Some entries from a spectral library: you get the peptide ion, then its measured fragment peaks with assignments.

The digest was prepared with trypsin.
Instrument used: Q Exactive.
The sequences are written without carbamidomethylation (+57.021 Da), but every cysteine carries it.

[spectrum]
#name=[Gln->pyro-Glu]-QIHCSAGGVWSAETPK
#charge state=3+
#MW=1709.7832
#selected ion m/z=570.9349
               Peak m/z  relative abundance [%]              Annotation
=======================================================================
                110.071                      13                  imm(H)
                120.081                      18
                129.102                      25                  y1-H2O
                130.065                      28
                130.086                       7                  y1-NH3
                132.081                       9
                133.043                       9             imm(C(cam))
                136.076                      26
                147.113                      17                      y1
                159.077                       4             internal SA
                159.092                     100                  imm(W)
                170.060                       9
                175.119                       4
                185.165                      10
                187.086                       7
                199.181                       5
                213.160                      10
                226.155                      13                  y2-H2O
                230.060                       5
                244.166                      61                      y2
                258.145                      10
                272.172                       9
                276.065                       5
                276.156                       6
                283.144                      10
                288.120                       6            internal SAE
                326.647                       5
                345.213                      18                      y3
                362.183                      25                      b3
                369.156                       4                    b7++
                371.156                       4
                379.209                       5
                389.166                       4           internal SAET
                401.193                      18                y7-NH3++
                405.108                      13
                456.244                       5                  y4-H2O
                462.219                       6
                474.256                       4                      y4
                494.218                      11                      a4
                518.236                       6
                522.213                      20                      b4
                523.252                       4
                545.292                      21                      y5
                580.272                      16
                591.236                       7                  b5-H2O
                609.245                      16                      b5
                614.315                       8                  y6-H2O
                632.325                      55                      y6
                662.272                      10                  b6-H2O
                680.282                      14                      b6
                701.875                      10
                737.305                      23                      b7
                743.334                       7
                766.332                      11                      a8
                776.318                       5                  b8-H2O
                794.325                      73                      b8
                800.394                       5
                818.404                      34                      y7
                865.398                      13                      a9
                866.336                       8
                866.416                       7
                893.394                      17                      b9
                914.509                       7
                945.398                       6
Confidence: 99%

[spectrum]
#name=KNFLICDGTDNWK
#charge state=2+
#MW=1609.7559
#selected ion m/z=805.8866
               Peak m/z  relative abundance [%]              Annotation
=======================================================================
                114.664                      13
                127.230                      13
                129.102                     100                  y1-H2O
                129.106                      18
                130.086                      19                  y1-NH3
                139.151                      15
                147.113                      36                      y1
                159.092                      89                  imm(W)
                175.119                      17
                208.108                      19
                209.092                      15
                211.537                      15
                226.118                      31                  b2-NH3
                234.123                      16
                243.146                      30                      b2
                252.998                      15
                284.217                      14
                333.193                      19                      y2
                342.373                      15
                356.451                      16
                372.203                      28                  b3-H2O
                373.187                      26                  b3-NH3
                375.204                      28            internal NFL
                400.387                      15
                447.238                      35                      y3
                458.277                      25
                486.269                      19                  b4-NH3
                503.296                      19                      b4
                544.736                      19
                562.265                      20                      y4
                574.228                      21
                616.383                      24                      b5
                656.023                      15
                683.565                      19
                720.332                      53                      y6
                995.389                      48                      y8
               1108.476                      42                      y9
               1221.543                      20
               1222.566                      24
               1274.191                      17
               1276.173                      16
               1425.163                      19
               1465.618                      20
Confidence: 99%

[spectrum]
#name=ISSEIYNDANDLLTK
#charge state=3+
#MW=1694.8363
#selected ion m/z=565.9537
               Peak m/z  relative abundance [%]              Annotation
=======================================================================
                119.049                       7
                120.081                      12
                129.102                      16                  y1-H2O
                130.086                      10                  y1-NH3
                136.076                     100                  imm(Y)
                147.113                      27                      y1
                157.061                       6         internal SS-H2O
                158.100                      18
                159.092                      12
                173.129                      13                      a2
                175.071                       8             internal SS
                183.112                       5                  b2-H2O
                185.092                       7
                185.165                      10
                201.123                      17                      b2
                203.121                      40
                213.159                       7
                217.082                      18             internal SE
                217.137                      11
                230.077                      20             internal ND
                230.150                       5                  y2-H2O
                231.117                      16
                248.160                      32                      y2
                270.145                       8                  b3-H2O
                277.155                       5             internal IY
                278.114                       9             internal YN
                280.166                       6
                286.104                      15        internal SSE-H2O
                298.176                       7
                301.115                       8            internal NDA
                304.114                      23            internal SSE
                330.166                       8            internal SEI
                343.160                      16            internal NDL
                344.200                       6
                361.245                      13                      y3
                373.208                       9
                381.177                      11
                389.203                       8                      a4
                393.142                       8            internal YND
                399.188                      17                  b4-H2O
                414.201                       5           internal ANDL
                416.142                       6           internal DAND
                417.198                      41                      b4
                456.245                       5           internal NDLL
                474.328                      15                      y4
                494.262                       5
                502.288                      10                      a5
                506.722                       5
                530.284                       9                      b5
                577.300                       6
                580.261                       7
                589.357                       8                      y5
                617.831                       5
                626.334                      12
                626.836                      13
                703.399                      32                      y6
                774.438                      18                      y7
                841.402                      10
                889.464                      12                      y8
                892.414                       5
                954.491                       6
               1003.508                       8                      y9
               1251.652                       6
               1252.656                       6
Confidence: 99%

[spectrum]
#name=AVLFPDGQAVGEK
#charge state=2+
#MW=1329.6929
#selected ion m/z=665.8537
               Peak m/z  relative abundance [%]              Annotation
=======================================================================
                110.071                       5
                120.081                      28                  imm(F)
                129.102                      10                  y1-H2O
                130.086                       5                  y1-NH3
                133.043                       5
                136.076                       5
                143.118                      38                      a2
                147.113                       8                      y1
                171.113                      94                      b2
                185.165                       6          internal VL-CO
                199.108                       4
                204.080                       4
                213.087                       8             internal PD
                213.160                       4             internal VL
                217.134                       3
                233.165                      22          internal LF-CO
                239.175                      15
                246.127                      18
                257.124                       3            internal GQA
                258.144                       3                  y2-H2O
                261.160                       5             internal LF
                266.186                       3                  b3-H2O
                270.108                       4            internal PDG
                273.160                       6
                284.197                      59                      b3
                287.135                       4
                290.080                       3
                301.115                       2            internal DGQ
                333.175                      11                      y3
                372.152                       3           internal DGQA
                398.167                      12           internal PDGQ
                403.271                       4
                432.245                      13                      y4
                434.167                       3
                441.210                       3
                450.724                      35                    y9++
                451.194                       3
                452.178                       6
                469.204                      17          internal PDGQA
                503.282                      16                      y5
                524.257                       7                   y10++
                530.284                       6
                531.326                       3
                540.277                       8
                550.262                       3
                551.247                       3
                552.253                       4
                568.272                      20         internal PDGQAV
                616.275                       3
                659.384                       3
                688.362                      28                      y7
                715.344                       4
                754.333                       6
                772.353                       3
                788.429                       2
                790.426                       5
                803.390                      21                      y8
                861.462                       7
                882.431                       5                  b9-NH3
                900.442                     100                      y9
                962.508                       6
               1047.510                      17                     y10
               1059.562                      24
               1160.599                       5                     y11
Confidence: 99%